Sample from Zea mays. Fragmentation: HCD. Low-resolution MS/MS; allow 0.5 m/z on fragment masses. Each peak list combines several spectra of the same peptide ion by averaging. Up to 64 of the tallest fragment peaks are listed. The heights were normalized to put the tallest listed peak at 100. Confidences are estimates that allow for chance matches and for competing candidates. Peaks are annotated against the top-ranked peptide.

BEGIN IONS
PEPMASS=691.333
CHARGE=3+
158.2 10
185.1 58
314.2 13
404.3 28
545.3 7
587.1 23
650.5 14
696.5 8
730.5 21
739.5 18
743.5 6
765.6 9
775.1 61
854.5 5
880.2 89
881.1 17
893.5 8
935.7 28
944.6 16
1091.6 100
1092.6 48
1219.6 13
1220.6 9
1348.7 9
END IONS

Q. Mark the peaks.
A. 404.3 is y4, 650.5 is y6 +MD, 893.5 is y8 +EN, 1091.6 is y10 +PT, 1219.6 is y11 +K, 1348.7 is y12 +E, 739.5 is y13^2 +E, 775.1 is y14^2 +A, 880.2 is y16^2 +PL, 587.1 is y16^3, 944.6 is y17^2 +E, 185.1 is b2 +AI, 314.2 is b3 +E, 730.5 is y13-H2O^2, 935.7 is y17-H2O^2, 854.5 is b16-H2O^2, 696.5 is a7, 1092.6 is y10 isotope, 1220.6 is y11 isotope

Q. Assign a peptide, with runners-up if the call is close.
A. AIEPLAEEKPTENMDGEAK
ID confidence: almost certain
Runners-up: none